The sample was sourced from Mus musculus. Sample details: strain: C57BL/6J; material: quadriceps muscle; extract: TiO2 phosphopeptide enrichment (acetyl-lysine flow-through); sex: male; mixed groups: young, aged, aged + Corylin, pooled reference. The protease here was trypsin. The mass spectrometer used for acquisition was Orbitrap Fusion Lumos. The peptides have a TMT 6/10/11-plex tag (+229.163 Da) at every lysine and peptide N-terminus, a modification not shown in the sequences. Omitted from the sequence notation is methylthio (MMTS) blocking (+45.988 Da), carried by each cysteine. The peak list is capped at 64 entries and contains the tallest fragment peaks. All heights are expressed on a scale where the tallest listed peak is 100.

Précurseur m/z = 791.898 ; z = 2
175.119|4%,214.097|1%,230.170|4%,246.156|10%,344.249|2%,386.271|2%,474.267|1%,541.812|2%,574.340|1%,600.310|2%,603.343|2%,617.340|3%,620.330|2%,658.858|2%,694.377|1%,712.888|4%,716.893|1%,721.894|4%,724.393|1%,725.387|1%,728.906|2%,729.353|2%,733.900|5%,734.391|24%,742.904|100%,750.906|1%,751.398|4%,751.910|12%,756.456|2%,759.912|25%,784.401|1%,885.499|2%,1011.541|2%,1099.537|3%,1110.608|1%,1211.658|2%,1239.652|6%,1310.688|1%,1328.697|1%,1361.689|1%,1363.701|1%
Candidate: RLQEEGS(ph)VEAR (0.99)
Modified residues: phosphorylation on S7
Formula: C59[13C]4H109N19[15N]O25P
Cleavages seen: 6 of 10
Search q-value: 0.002
Organism: Mus musculus
Measured neutral mass: 1581.781 Da
Stretches of unproven order: L2-E4, G6-S7, V8-E9
Peak identities:
175.119|4% (y1),214.097|1% (?),230.170|4% (intact tag),246.156|10% (y2),344.249|2% (?),386.271|2% (b1),474.267|1% (y4),541.812|2% (?),574.340|1% (?),600.310|2% (y6-H3PO4),603.343|2% (?),617.340|3% (?),620.330|2% (b9-H3PO4²⁺),658.858|2% (?),694.377|1% (?),712.888|4% (?),716.893|1% (?),721.894|4% (?),724.393|1% (?),725.387|1% (?),728.906|2% (?),729.353|2% (y7-H3PO4),733.900|5% (?),734.391|24% (?),742.904|100% (p-H3PO4²⁺),750.906|1% (?),751.398|4% (?),751.910|12% (?),756.456|2% (b4),759.912|25% (?),784.401|1% (?),885.499|2% (b5),1011.541|2% (b7-H3PO4),1099.537|3% (y10-H3PO4),1110.608|1% (b8-H3PO4),1211.658|2% (?),1239.652|6% (b9-H3PO4),1310.688|1% (b10-H3PO4),1328.697|1% (?),1361.689|1% (?),1363.701|1% (?)